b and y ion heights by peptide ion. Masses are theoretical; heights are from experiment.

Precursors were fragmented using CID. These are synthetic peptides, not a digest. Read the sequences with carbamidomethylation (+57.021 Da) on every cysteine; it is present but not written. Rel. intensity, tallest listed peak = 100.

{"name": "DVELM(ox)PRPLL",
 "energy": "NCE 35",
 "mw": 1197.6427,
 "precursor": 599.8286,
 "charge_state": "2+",
 "ions": [[215.103,18,"b2"],[245.186,11,"y2"],[298.200,4,"y5²⁺"],[342.239,46,"y3"],[344.145,40,"b3"],[371.718,31,"y6²⁺"],[428.260,10,"y7²⁺"],[429.213,10,"b7²⁺"],[457.229,54,"b4"],[477.739,15,"b8²⁺"],[492.781,58,"y8²⁺"],[498.340,12,"y4"],[534.281,46,"b9²⁺"],[542.315,8,"y9²⁺"],[595.393,39,"y5"],[604.265,57,"b5"],[701.317,4,"b6"],[742.428,100,"y6"],[855.512,56,"y7"],[857.419,43,"b7"],[954.471,7,"b8"],[984.555,35,"y8"],[1067.555,7,"b9"]]}

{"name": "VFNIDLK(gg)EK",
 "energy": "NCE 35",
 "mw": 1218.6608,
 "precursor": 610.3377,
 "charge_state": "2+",
 "ions": [[247.144,20,"b2"],[276.155,5,"y2"],[361.187,36,"b3"],[430.248,2,"y6²⁺"],[474.271,19,"b4"],[487.269,29,"y7²⁺"],[518.293,28,"y3"],[560.803,34,"y8²⁺"],[589.298,14,"b5"],[631.377,28,"y4"],[702.382,10,"b6"],[746.404,100,"y5"],[859.488,38,"y6"],[944.520,10,"b7"],[973.531,86,"y7"],[1073.563,9,"b8"],[1120.600,2,"y8"]]}

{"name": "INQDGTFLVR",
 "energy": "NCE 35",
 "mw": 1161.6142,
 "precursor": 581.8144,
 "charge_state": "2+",
 "ions": [[175.119,12,"y1"],[228.134,32,"b2"],[274.187,24,"y2"],[318.197,2,"y5²⁺"],[356.193,25,"b3"],[387.271,37,"y3"],[468.251,91,"y8²⁺"],[471.220,15,"b4"],[525.272,84,"y9²⁺"],[528.241,11,"b5"],[534.340,33,"y4"],[629.289,5,"b6"],[635.388,17,"y5"],[692.409,37,"y6"],[776.357,5,"b7"],[807.436,100,"y7"],[889.441,6,"b8"],[935.495,86,"y8"],[988.510,8,"b9"],[1049.537,5,"y9"]]}

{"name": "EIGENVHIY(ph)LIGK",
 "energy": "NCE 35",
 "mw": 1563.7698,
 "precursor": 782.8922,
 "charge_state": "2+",
 "ions": [[317.218,4,"y3"],[430.302,6,"y4"],[446.730,1,"b8²⁺"],[462.241,2,"y7²⁺"],[511.775,2,"y8²⁺"],[543.241,3,"b5"],[568.797,17,"y9²⁺"],[624.787,14,"b10²⁺"],[633.318,6,"y10²⁺"],[642.309,4,"b6"],[661.829,55,"y11²⁺"],[673.332,22,"y5"],[709.839,3,"b12²⁺"],[718.371,100,"y12²⁺"],[786.416,2,"y6"],[892.452,4,"b8"],[923.475,26,"y7"],[1022.543,8,"y8"],[1135.482,2,"b9"],[1136.586,6,"y9"],[1248.566,2,"b10"],[1322.650,2,"y11"],[1361.650,7,"b11"],[1418.672,6,"b12"]]}

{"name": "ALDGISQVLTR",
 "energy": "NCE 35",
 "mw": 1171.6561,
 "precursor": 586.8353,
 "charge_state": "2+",
 "ions": [[175.119,3,"y1"],[185.128,4,"b2"],[276.167,31,"y2"],[300.155,6,"b3"],[357.177,13,"b4"],[389.251,21,"y3"],[470.261,40,"b5"],[488.319,19,"y4"],[494.775,12,"y9²⁺"],[551.317,3,"y10²⁺"],[557.293,10,"b6"],[616.378,18,"y5"],[685.352,9,"b7"],[703.410,100,"y6"],[784.420,13,"b8"],[816.494,10,"y7"],[873.515,13,"y8"],[897.504,31,"b9"],[988.542,27,"y9"],[998.552,10,"b10"]]}

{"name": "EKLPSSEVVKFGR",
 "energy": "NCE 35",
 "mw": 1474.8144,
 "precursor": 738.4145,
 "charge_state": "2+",
 "ions": [[258.145,5,"b2"],[353.224,8,"y6²⁺"],[371.229,28,"b3"],[379.209,7,"y3"],[507.304,8,"y4"],[553.304,38,"y10²⁺"],[606.372,7,"y5"],[609.846,48,"y11²⁺"],[673.893,11,"y12²⁺"],[705.441,8,"y6"],[771.388,3,"b7"],[834.483,5,"y7"],[921.515,5,"y8"],[969.525,3,"b9"],[1008.547,5,"y9"],[1097.620,3,"b10"],[1105.600,100,"y10"],[1218.684,11,"y11"]]}

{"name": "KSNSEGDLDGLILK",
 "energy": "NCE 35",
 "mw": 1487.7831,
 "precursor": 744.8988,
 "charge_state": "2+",
 "ions": [[260.197,22,"y2"],[330.177,3,"b3"],[373.281,14,"y3"],[417.209,2,"b4"],[473.709,1,"b9²⁺"],[486.365,2,"y4"],[502.220,1,"b10²⁺"],[543.386,100,"y5"],[546.252,11,"b5"],[558.762,5,"b11²⁺"],[580.314,3,"y11²⁺"],[603.273,4,"b6"],[615.304,4,"b12²⁺"],[637.335,1,"y12²⁺"],[658.413,13,"y6"],[671.846,6,"b13²⁺"],[680.851,1,"y13²⁺"],[718.300,51,"b7"],[771.497,49,"y7"],[831.384,8,"b8"],[886.524,8,"y8"],[943.546,53,"y9"],[946.411,92,"b9"],[1003.433,14,"b10"],[1072.589,18,"y10"],[1116.517,48,"b11"],[1159.620,15,"y11"],[1229.601,74,"b12"],[1273.663,14,"y12"],[1342.685,43,"b13"],[1360.695,49,"y13"]]}

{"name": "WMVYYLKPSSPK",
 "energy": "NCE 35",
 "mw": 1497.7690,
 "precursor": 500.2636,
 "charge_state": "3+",
 "ions": [[244.166,1,"y2"],[258.145,3,"y5²⁺"],[318.127,6,"b2"],[322.192,1,"y6²⁺"],[417.195,1,"b3"],[460.266,3,"y8²⁺"],[515.282,21,"y5"],[541.798,20,"y9²⁺"],[591.332,100,"y10²⁺"],[643.377,3,"y6"],[656.852,75,"y11²⁺"],[676.839,5,"b11²⁺"],[756.461,1,"y7"],[856.406,1,"b6"]]}

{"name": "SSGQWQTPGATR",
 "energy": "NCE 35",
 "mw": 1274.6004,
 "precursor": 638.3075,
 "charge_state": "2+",
 "ions": [[276.167,6,"y2"],[347.204,2,"y3"],[360.151,9,"b4"],[365.696,2,"y7²⁺"],[404.225,4,"y4"],[458.735,3,"y8²⁺"],[501.278,100,"y5"],[522.765,4,"y9²⁺"],[546.231,18,"b5"],[594.791,5,"y11²⁺"],[602.326,64,"y6"],[674.289,12,"b6"],[730.384,42,"y7"],[775.337,22,"b7"],[916.464,35,"y8"],[929.411,2,"b9"],[1000.448,3,"b10"],[1101.544,3,"y10"]]}

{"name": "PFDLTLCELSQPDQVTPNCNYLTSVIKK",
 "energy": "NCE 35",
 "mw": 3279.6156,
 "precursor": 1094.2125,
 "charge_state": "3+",
 "ions": [[360.155,10,"b3"],[388.292,2,"y3"],[473.239,4,"b4"],[487.360,1,"y4"],[574.287,6,"b5"],[670.356,5,"y11²⁺"],[675.440,5,"y6"],[687.371,9,"b6"],[718.882,47,"y12²⁺"],[769.406,33,"y13²⁺"],[788.524,4,"y7"],[818.940,5,"y14²⁺"],[847.402,3,"b7"],[882.969,9,"y15²⁺"],[951.587,3,"y8"],[976.444,6,"b8"],[989.009,100,"y17²⁺"],[1053.038,15,"y18²⁺"],[1065.630,4,"y9"],[1153.096,21,"y20²⁺"],[1176.561,6,"b10"],[1217.618,21,"y21²⁺"],[1225.661,1,"y10"],[1297.633,42,"y22²⁺"],[1304.619,20,"b11"],[1339.704,2,"y11"],[1401.672,2,"b12"],[1404.699,29,"y24²⁺"],[1436.757,22,"y12"],[1461.241,11,"y25²⁺"],[1516.699,2,"b13"],[1518.755,20,"y26²⁺"],[1537.804,8,"y13"],[1592.289,2,"y27²⁺"],[1636.873,2,"y14"],[1644.757,1,"b14"],[1743.826,4,"b15"],[1764.931,2,"y15"],[1844.874,4,"b16"]]}